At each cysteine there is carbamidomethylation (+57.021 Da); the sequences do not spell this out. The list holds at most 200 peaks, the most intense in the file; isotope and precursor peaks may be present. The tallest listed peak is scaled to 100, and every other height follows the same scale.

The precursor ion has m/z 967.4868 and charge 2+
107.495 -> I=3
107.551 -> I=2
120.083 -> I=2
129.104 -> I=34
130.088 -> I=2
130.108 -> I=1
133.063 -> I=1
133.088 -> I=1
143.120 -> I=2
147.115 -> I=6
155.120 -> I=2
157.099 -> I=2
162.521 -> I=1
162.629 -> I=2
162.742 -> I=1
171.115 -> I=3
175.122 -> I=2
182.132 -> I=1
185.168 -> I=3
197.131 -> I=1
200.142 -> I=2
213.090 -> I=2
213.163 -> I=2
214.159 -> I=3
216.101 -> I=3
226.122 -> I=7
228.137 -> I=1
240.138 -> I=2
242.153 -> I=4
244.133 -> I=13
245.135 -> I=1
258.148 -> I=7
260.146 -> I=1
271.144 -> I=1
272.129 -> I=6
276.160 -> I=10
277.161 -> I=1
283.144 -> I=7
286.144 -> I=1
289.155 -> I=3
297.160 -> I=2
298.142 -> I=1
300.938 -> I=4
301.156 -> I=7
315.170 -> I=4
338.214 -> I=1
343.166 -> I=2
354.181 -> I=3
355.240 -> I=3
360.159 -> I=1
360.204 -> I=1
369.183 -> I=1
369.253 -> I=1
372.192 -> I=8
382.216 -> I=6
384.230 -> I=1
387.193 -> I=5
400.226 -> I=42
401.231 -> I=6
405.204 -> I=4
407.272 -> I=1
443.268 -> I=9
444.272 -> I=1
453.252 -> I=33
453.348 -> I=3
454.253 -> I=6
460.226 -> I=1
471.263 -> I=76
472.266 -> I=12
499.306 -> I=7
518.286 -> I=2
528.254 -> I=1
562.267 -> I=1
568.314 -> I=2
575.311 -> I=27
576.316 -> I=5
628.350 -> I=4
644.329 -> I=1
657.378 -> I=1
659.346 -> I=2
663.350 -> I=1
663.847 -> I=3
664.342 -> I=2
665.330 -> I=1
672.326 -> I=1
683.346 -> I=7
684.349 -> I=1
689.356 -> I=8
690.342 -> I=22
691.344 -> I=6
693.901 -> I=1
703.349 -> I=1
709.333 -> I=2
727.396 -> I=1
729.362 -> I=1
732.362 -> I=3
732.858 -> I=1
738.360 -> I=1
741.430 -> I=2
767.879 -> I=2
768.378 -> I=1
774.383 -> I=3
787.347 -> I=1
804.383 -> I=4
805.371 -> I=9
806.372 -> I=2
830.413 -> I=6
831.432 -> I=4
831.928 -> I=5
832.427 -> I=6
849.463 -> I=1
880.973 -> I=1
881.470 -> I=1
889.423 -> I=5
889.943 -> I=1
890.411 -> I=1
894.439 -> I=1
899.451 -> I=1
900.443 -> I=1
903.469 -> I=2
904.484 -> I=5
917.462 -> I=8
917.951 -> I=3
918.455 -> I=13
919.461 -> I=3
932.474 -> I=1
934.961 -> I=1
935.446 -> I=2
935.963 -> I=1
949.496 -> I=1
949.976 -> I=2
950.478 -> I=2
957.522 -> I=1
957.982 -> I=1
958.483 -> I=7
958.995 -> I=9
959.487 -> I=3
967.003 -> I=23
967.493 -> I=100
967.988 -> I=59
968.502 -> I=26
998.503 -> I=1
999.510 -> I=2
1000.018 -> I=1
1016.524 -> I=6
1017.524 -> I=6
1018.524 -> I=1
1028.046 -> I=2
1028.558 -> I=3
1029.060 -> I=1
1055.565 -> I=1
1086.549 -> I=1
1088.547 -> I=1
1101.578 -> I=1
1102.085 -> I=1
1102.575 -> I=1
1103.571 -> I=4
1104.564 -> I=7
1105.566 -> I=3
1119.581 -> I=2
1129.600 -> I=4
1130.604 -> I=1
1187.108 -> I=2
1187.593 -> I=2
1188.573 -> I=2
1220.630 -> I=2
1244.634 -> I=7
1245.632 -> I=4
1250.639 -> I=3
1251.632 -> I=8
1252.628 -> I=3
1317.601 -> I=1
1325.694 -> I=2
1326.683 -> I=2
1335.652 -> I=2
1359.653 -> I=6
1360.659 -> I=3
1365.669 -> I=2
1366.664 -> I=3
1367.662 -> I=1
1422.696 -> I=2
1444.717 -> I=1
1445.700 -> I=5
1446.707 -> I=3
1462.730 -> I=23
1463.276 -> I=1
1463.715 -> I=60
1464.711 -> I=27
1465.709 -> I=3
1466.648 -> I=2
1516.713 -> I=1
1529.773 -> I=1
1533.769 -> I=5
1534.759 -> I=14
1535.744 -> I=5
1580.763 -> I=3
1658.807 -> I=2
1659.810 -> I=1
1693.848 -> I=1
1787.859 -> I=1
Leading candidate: VGDKAPDFSVLDN[+0.9840]GLEEK
Confidence in the match: 99%
Modified residues: deamidation on N13
Precursor error: +14.2 ppm
Bond coverage: 16 of 17
Measured neutral mass: 1932.959 Da
Ions assigned: 967.493 (parent^2) | 471.263 (b5) | 1463.715 (y13) | 967.988 (parent^2 13C) | 400.226 (b4) | 129.104 (a2) | 453.252 (b5-H2O) | 575.311 (y5) | 1464.711 (y13 13C) | 690.342 (y6) | 1534.759 (y14) | 244.133 (a3) | 918.455 (y8) | 472.266 (b5 13C) | 276.160 (y2) | 443.268 (a5) | 805.371 (y7) | 1251.632 (y11) | 372.192 (internal GDKA) | 958.483 (parent-H2O^2) | 683.346 (b7) | 1244.634 (b12) | 301.156 (internal GDK) | 1104.564 (y10) | 258.148 (y2-H2O) | 830.413 (b8) | 401.231 (b4 13C) | 1016.524 (b10) | 1359.653 (b13) | 382.216 (b4-H2O) | 1017.524 (b10 13C) | 147.115 (y1) | 272.129 (b3) | 454.253 (b5-H2O 13C) | 832.427 (y15^2 13C) | 691.344 (y6 13C) | 831.928 (y15^2) | 387.193 (y3-H2O) | 1445.700 (y13-H2O) | 576.316 (y5 13C) | 405.204 (y3) | 315.170 (internal DKA) | 1245.632 (b12 13C) | 1129.600 (b11) | 1252.628 (y11 13C) | 1366.664 (y12) | 732.362 (y13^2) | 917.951 (y17^2) | 185.168 (internal VL-CO) | 171.115 (internal GL) | 1446.707 (y13-H2O 13C) | 1105.566 (y10 13C) | 1465.709 (y13 13C2) | 1360.659 (b13 13C) | 919.461 (y8 13C) | 767.879 (y14^2) | 130.088 (y1-NH3) | 806.372 (y7 13C) | 200.142 (internal KA) | 213.163 (internal VL) | 1658.807 (b16) | 518.286 (y4) | 120.083 (immonium F) | 568.314 (b6) | 999.510 (y9-H2O) | 213.090 (internal PD) | 157.099 (b2) | 659.346 (internal PDFSVL) | 143.120 (internal GL-CO) | 684.349 (b7 13C) | 130.108 (a2 13C) | 672.326 (y6-H2O) | 1529.773 (b15) | 245.135 (a3 13C) | 1130.604 (b11 13C) | 768.378 (y14^2 13C) | 1367.662 (y12 13C) | 894.439 (b17^2) | 900.443 (y8-H2O) | 1018.524 (b10 13C2) | 1659.810 (b16 13C) | 360.159 (internal PDF) | 1086.549 (y10-H2O) | 998.503 (b10-H2O) | 665.330 (b7-H2O) | 1787.859 (b17) | 286.144 (internal N[+0.9840]GL) | 732.858 (y13^2 13C) | 277.161 (y2 13C) | 444.272 (a5 13C)

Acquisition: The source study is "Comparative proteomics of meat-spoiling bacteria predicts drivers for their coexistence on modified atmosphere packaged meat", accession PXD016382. Conditions of this sample: material: bacterial cells; medium: meat simulation medium; time: exponential growth phase. Proteins were proteolysed with trypsin. Instrument: Q Exactive HF-X; fragmentation: HCD.